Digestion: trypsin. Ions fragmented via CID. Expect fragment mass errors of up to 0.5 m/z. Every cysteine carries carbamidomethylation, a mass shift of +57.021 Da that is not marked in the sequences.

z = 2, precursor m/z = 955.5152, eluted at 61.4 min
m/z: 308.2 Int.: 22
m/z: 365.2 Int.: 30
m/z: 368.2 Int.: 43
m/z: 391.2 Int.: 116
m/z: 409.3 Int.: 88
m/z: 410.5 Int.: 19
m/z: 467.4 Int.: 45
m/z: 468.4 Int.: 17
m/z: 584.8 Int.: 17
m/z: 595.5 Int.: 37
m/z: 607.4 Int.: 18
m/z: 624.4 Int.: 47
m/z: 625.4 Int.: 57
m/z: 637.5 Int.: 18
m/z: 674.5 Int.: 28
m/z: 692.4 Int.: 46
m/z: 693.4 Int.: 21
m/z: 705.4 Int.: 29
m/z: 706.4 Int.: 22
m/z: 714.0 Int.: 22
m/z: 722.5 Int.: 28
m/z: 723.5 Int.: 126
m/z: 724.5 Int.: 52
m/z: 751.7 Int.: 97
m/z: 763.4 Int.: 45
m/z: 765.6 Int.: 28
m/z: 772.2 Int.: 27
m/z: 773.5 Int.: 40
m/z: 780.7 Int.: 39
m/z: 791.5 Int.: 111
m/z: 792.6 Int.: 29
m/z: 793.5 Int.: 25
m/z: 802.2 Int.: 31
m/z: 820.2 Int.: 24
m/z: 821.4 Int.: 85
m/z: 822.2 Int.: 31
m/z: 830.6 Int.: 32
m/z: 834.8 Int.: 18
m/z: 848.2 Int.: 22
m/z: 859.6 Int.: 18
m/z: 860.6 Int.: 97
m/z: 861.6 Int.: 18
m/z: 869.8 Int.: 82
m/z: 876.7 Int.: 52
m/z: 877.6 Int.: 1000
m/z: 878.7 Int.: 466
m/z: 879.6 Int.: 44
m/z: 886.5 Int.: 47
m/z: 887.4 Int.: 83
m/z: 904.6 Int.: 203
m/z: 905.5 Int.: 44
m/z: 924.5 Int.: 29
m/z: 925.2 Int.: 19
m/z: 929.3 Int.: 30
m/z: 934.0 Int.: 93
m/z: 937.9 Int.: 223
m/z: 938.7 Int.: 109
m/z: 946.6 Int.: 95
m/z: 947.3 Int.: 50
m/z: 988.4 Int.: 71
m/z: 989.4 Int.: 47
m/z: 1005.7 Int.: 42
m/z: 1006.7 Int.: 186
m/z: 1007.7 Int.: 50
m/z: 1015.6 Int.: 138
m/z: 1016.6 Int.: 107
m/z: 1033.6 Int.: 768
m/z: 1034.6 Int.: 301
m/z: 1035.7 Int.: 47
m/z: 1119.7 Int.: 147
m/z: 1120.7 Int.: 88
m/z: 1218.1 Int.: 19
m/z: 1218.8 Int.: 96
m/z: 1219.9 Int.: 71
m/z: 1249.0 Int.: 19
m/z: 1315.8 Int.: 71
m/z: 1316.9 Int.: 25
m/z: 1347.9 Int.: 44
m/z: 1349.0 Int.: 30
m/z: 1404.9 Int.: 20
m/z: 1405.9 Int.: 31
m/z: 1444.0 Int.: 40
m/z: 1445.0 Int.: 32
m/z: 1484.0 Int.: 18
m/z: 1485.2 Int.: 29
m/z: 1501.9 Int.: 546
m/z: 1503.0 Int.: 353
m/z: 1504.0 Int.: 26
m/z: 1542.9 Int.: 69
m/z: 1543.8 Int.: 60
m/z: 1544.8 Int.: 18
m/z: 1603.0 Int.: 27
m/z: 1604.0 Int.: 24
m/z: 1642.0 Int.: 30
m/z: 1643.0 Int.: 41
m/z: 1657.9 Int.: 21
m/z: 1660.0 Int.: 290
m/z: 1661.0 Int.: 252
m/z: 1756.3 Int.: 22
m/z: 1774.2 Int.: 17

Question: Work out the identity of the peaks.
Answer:
308.2 b3
368.2 y3
391.2 b4-H2O
409.3 b4
410.5 b4 13C
467.4 y4
468.4 y4 13C
595.5 y5
692.4 b7
693.4 b7 13C
723.5 y6
724.5 y6 13C
751.7 y14²⁺
773.5 b8-H2O
780.7 y7
791.5 b8
792.6 b8 13C
821.4 y16-H2O²⁺
830.6 y16²⁺
859.6 y8-H2O
860.6 y8-NH3
861.6 y8-NH3 13C
877.6 y8
878.7 y8 13C
886.5 b9-H2O
887.4 y17²⁺
904.6 b9
905.5 b9 13C
946.6 precursor-H2O²⁺
1005.7 a10
1006.7 y9
1007.7 y9 13C
1015.6 b10-H2O
1016.6 b10-H2O 13C
1033.6 b10
1034.6 b10 13C
1119.7 y10
1120.7 y10 13C
1218.8 y11
1219.9 y11 13C
1315.8 b13
1316.9 b13 13C
1347.9 y12
1349.0 y12 13C
1404.9 y13
1501.9 y14
1503.0 y14 13C
1542.9 b15
1543.8 b15 13C
1603.0 y15
1604.0 y15 13C
1642.0 y16-H2O
1643.0 y16-NH3
1660.0 y16
1661.0 y16 13C

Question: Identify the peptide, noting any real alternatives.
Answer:
* HIGTPGEVLEPGQQVNVK(+8) (prob. 99%)